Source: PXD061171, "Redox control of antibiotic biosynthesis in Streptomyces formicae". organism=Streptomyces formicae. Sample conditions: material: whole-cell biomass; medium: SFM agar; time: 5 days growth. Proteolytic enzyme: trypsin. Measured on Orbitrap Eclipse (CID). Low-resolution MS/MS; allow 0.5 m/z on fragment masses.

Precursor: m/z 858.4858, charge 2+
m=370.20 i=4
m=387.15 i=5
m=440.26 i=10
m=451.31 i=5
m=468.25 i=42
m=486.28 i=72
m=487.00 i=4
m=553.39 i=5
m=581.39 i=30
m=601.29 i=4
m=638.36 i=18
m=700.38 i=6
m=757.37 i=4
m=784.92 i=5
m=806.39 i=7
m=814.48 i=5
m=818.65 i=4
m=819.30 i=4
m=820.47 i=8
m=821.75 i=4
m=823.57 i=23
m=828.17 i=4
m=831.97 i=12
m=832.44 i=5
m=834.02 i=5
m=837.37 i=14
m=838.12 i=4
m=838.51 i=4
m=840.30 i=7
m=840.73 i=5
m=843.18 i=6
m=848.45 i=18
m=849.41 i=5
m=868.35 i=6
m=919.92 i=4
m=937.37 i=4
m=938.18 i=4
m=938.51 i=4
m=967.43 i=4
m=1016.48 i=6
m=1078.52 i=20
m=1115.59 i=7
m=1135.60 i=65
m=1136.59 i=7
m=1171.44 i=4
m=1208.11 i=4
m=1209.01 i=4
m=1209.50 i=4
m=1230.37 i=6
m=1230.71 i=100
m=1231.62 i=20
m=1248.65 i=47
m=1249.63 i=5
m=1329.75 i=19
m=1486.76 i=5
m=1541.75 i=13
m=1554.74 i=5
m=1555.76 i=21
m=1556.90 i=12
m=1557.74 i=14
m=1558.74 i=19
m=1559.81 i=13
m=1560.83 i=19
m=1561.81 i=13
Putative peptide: [TMTpro]-YIGPLPAVDVPDR (0.99)
Calculated mass: 1714.9579 Da
Precursor error: -0.5 ppm
Bond coverage: 9 of 12
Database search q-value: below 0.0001
Organism: Streptomyces formicae
Measured neutral mass: 1714.957 Da
Stretches of unproven order: P4-L5, P6-A7, P11-D12
What each peak is: y3-NH3+ at 370.20, y3+ at 387.15, a1+ at 440.26, b1+ at 468.25, y4+ at 486.28, a2+ at 553.39, b2+ at 581.39, y5+ at 601.29, b3+ at 638.36, y6+ at 700.38, a5+ at 820.47, b5+ at 848.45, b5+ M+1 at 849.41, y8+ at 868.35, b7+ at 1016.48, y10+ at 1078.52, b8+ at 1115.59, y11+ at 1135.60, y11+ M+1 at 1136.59, b9+ at 1230.71, y12+ at 1248.65, y12+ M+1 at 1249.63, b10+ at 1329.75, b12+ at 1541.75